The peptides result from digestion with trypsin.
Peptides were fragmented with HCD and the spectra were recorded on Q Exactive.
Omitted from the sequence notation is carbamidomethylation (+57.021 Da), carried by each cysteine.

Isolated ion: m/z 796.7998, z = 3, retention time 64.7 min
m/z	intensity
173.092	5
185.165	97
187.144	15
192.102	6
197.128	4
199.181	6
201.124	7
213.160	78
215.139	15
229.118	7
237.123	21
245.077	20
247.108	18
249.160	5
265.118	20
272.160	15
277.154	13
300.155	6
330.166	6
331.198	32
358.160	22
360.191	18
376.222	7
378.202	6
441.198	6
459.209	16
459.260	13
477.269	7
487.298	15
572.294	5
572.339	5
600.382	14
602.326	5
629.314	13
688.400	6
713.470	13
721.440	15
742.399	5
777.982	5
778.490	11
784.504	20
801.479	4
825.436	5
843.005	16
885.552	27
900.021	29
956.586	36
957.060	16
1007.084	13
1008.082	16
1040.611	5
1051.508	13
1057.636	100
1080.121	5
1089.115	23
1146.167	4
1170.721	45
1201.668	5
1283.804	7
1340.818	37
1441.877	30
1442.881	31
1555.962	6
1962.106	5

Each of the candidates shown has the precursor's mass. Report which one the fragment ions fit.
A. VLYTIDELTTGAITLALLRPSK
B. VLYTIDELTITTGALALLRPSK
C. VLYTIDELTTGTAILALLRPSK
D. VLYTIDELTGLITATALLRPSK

D = VLYTIDELTGLITATALLRPSK. b and y ions that find a matching peak: 14 for A, 14 for B, 14 for C and 19 for D.

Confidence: confident
Peaks accounted for:
- int TA, 173.092
- a2, 185.165
- int TI-28, 187.144
- int TI-18, 197.128
- int ID-28, 201.124
- b2, 213.160
- int TI, 215.139
- int ID, 229.118
- int YT-28, 237.123
- int DE, 245.077
- int YT-18, 247.108
- int LY-28, 249.160
- int YT, 265.118
- int LTG, 272.160
- int LY, 277.154
- int TID, 330.166
- y3, 331.198
- int IDE, 358.160
- int LYT-18, 360.191
- b3, 376.222
- int LYT, 378.202
- int TIDE, 459.209
- b4-18, 459.260
- b4, 477.269
- y4, 487.298
- b5-18, 572.339
- y5, 600.382
- y6, 713.470
- y14(2+), 721.440
- y15(2+), 777.982
- y7, 784.504
- y8, 885.552
- y17(2+), 900.021
- y9, 956.586
- y19(2+), 1007.084
- y10-17, 1040.611
- y10, 1057.636
- y11, 1170.721
- y12, 1283.804
- y13, 1340.818
- y14, 1441.877
- y14 13C, 1442.881